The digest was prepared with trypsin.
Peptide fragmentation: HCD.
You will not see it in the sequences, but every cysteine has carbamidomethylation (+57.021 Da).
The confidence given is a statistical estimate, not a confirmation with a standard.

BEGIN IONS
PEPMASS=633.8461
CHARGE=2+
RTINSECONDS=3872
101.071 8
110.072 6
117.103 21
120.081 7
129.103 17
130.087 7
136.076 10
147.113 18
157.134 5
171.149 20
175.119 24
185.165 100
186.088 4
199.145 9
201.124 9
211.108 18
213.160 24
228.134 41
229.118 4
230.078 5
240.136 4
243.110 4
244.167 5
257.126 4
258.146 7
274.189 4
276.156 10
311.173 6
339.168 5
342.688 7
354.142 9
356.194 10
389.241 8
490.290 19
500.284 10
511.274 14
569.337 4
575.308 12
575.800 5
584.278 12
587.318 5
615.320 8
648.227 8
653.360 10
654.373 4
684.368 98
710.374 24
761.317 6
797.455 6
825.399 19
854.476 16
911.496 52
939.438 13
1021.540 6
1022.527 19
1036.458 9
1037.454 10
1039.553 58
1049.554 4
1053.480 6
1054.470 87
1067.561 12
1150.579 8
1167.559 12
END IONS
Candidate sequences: {"VQQGGLPSPIDR": "confident, 99%"}
Modified residues: none
Elemental formula: C54H91N17O18
Precursor error: +3.8 ppm
Intensity explained: 44%
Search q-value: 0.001
Measured neutral mass: 1265.678 Da
Explained peaks: 684.368 [y6] | 1039.553 [y10] | 911.496 [y9] | 228.134 [b2] | 175.119 [y1] | 1022.527 [y10-NH3] | 211.108 [b2-NH3] | 854.476 [y8] | 511.274 [y10-H2O 2+] | 575.308 [y11-H2O 2+] | 500.284 [y4] | 356.194 [b3] | 201.124 [ID-CO internal] | 1150.579 [y11-NH3] | 101.071 [immonium Q] | 342.688 [y6 2+] | 1021.540 [y10-H2O] | 797.455 [y7] | 339.168 [b3-NH3] | 587.318 [y5] | 575.800 [y11-NH3 2+] | 243.110 [QGG internal] | 257.126 [QQ internal] | 186.088 [QG internal] | 229.118 [ID internal]